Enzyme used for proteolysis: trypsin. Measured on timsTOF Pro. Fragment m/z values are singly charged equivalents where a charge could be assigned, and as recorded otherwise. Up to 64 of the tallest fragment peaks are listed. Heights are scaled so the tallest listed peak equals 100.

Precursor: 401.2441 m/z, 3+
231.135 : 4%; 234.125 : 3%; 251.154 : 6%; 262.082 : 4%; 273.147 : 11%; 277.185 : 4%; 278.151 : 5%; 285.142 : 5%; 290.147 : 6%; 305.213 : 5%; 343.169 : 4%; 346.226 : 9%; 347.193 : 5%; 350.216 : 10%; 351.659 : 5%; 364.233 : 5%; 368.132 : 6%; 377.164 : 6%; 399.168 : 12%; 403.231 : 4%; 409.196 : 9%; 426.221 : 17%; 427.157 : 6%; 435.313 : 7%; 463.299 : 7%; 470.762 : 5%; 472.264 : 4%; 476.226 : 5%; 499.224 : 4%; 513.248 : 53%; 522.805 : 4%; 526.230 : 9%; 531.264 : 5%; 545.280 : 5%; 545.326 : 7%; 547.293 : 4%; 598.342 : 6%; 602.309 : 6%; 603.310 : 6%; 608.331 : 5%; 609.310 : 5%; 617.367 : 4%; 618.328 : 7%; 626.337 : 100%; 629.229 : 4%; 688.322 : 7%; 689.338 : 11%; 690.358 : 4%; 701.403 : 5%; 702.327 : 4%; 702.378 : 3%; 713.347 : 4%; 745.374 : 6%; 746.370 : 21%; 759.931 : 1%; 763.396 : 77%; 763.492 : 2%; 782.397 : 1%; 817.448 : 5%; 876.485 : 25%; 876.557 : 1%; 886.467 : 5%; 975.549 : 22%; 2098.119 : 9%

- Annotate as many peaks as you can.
  350.216  int(VLH)
364.233  int(LHL)
409.196  y3-17
426.221  y3
513.248  y4
608.331  y5-18
609.310  y5-17
626.337  y5
746.370  y6-17
763.396  y6
876.485  y7
975.549  y8

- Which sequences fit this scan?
  LLVLHLSHNR
Match confidence: 0.99

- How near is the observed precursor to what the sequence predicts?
  The error is +1.1 ppm, given a calculated m/z of 401.2437.

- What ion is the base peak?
  m/z 626.337 corresponds to y5, i.e. the last 5 residues (LSHNR), charge 1+.

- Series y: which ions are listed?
  y3, y4, y5, y6, y7 and y8.